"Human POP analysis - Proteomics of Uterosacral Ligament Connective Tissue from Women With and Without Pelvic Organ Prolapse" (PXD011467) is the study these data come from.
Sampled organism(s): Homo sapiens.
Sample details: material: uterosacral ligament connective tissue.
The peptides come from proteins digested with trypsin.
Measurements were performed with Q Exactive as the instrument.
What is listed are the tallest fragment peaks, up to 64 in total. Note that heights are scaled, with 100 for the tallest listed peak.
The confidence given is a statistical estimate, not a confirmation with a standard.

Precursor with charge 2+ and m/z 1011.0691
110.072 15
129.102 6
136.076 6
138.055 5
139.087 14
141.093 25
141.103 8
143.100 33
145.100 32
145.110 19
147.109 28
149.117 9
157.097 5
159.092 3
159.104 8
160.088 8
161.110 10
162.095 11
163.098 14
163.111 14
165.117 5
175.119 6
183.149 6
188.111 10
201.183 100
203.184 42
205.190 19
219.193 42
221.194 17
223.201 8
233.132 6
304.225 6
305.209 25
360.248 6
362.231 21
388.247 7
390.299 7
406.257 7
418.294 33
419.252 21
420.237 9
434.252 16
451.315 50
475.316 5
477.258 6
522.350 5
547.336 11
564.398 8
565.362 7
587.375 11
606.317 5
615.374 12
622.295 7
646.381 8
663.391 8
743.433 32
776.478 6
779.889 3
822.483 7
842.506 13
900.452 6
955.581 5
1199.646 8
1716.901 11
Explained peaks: 451.315 y_1; 743.433 b_5; 305.209 intact tag; 362.231 b_1; 419.252 b_2; 842.506 b_6; 615.374 b_4; 587.375 a_4; 1199.646 b_9; 564.398 y_2; 822.483 y_4; 955.581 b_7
Best match: (+304.21)-GGPVQVLEDEELK(+304.21)
How sure: very high
Close rivals: none
Modifications: an iTRAQ 8-plex tag on the N-terminus and an iTRAQ 8-plex tag on K13 | Chemical formula: C75[13C]14H149N21[15N]2O29 | Error: -3.2 ppm | Backbone bonds with an ion: 9 of 12 | Species: Homo sapiens | Measured neutral mass: 2020.124 Da